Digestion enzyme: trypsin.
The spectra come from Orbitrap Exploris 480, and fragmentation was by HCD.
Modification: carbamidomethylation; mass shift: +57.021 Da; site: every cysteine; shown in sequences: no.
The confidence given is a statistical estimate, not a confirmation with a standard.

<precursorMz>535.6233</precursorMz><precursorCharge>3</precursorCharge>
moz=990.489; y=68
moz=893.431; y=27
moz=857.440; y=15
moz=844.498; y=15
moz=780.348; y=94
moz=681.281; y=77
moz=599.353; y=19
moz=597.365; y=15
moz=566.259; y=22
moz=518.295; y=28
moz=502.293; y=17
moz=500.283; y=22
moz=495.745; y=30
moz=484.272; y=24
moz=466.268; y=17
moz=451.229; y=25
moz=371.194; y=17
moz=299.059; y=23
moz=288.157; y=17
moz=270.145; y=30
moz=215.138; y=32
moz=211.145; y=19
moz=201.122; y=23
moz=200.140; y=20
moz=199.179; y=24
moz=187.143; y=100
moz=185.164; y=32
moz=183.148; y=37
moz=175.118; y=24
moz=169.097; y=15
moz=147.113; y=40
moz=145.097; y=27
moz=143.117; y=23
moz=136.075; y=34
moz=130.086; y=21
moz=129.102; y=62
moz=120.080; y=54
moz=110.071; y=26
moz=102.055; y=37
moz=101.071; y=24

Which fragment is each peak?
175.118	y(1)
451.229	y(3)
566.259	y(4)
681.281	y(5)
780.348	y(6)
893.431	y(7)
990.489	y(8)
495.745	y(8)(2+)
215.138	b(2)
371.194	b(4)-H2O
484.272	b(5)-H2O
187.143	a(2)
183.148	int LP-CO
201.122	int IS
211.145	int LP
270.145	int ISS-H2O
288.157	int ISS
102.055	E immonium
120.080	F immonium

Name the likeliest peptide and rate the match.
* TISSILPIVDDFER (99%)